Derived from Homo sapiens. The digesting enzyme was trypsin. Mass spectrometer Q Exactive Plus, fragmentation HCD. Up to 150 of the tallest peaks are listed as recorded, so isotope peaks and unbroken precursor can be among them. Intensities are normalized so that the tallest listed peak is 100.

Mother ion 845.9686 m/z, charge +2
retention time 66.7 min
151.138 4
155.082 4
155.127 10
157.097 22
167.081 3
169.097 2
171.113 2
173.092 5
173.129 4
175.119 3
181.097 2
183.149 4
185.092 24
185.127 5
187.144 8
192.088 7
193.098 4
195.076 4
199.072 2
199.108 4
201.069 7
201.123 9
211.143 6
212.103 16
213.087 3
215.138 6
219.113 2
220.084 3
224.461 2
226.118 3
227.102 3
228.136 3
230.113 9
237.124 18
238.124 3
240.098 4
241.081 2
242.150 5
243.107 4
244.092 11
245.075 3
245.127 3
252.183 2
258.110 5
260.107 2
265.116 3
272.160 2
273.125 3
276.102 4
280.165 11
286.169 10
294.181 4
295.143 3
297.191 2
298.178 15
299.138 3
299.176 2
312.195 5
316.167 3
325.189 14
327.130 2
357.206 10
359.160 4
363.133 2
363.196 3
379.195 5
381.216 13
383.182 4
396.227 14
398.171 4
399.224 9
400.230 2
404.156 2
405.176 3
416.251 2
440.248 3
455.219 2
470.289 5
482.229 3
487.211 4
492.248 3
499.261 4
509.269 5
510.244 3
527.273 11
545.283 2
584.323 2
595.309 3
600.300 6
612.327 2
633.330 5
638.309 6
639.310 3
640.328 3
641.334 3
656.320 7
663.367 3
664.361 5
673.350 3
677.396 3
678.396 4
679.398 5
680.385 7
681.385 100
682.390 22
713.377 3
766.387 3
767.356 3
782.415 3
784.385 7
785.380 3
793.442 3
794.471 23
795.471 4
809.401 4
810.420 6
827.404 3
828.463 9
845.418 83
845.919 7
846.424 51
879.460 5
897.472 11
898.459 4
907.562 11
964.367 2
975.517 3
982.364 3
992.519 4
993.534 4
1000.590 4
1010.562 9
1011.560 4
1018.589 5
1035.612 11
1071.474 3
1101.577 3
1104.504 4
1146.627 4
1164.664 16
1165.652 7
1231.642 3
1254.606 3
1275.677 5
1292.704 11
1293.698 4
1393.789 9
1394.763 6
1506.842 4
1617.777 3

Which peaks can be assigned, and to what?
y1 155.127; y2 286.169; y3 357.206; y4 470.289; y5 584.323; y6 681.385; y7 794.471; y8 907.562; y9 1035.612; y10 1164.664; y11 1292.704; y13 1506.842; b2 185.092; b3 298.178; b4 399.224; b6 656.320; b7 784.385; b8 897.472; b9 1010.562; y6-NH3 664.361; y9-NH3 1018.589; y10-H2O 1146.627; y11-NH3 1275.677; y14-H2O²⁺ 793.442; b2-H2O 167.081; b3-H2O 280.165; b4-H2O 381.216; b5-H2O 509.269; b6-H2O 638.309; b7-H2O 766.387; b7-NH3 767.356; b8-H2O 879.460; b9-NH3 993.534; a2 157.097; PL-CO internal 183.149; LA internal 185.127; LT-CO internal 187.144; PL internal 211.143; PN internal 212.103; LT internal 215.138; NL internal 228.136; TQ internal 230.113; QE-H2O internal 240.098; QL internal 242.150; QE internal 258.110; PLT-H2O internal 294.181; PLT internal 312.195; LAM internal 316.167; IPN internal 325.189; PNLA internal 396.227; PLTQ internal 440.248; b4 isotope 400.230; b6-H2O isotope 639.310; y6 isotope 682.390; y7 isotope 795.471; b9 isotope 1011.560; y11 isotope 1293.698

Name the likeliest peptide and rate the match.
SPLTQEQLIPNLAMK[+8.0142]
Probability: 0.99
Lower-ranked matches: none found

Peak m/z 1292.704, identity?
m/z 1292.704 is identified as y11, representing the last 11 residues (QEQLIPNLAMK), charge 1+.

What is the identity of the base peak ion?
What appears at m/z 681.385 is y6, namely the last 6 residues (PNLAMK), charge 1+.